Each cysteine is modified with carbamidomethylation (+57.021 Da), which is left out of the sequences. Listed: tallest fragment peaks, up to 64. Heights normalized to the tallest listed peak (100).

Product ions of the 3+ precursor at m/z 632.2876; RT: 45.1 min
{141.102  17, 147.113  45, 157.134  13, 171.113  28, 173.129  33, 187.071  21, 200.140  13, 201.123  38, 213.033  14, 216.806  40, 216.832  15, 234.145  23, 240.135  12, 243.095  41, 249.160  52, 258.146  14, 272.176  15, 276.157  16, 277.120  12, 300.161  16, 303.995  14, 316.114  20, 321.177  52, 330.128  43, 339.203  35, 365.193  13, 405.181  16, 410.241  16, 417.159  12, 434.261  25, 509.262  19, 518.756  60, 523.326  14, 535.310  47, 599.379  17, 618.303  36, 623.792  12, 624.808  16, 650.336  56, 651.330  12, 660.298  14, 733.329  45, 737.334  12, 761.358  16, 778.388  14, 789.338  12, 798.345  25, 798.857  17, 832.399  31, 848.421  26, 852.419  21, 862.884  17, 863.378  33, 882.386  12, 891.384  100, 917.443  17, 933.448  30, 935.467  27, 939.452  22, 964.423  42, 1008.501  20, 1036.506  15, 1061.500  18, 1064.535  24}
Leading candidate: no reliable match
Observed mass: 1893.841 Da

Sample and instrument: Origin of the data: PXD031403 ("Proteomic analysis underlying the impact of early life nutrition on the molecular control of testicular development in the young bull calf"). Source species: Bos taurus. The proteins had been digested by trypsin. The measurements used Q Exactive as the mass spectrometer and HCD for fragmentation.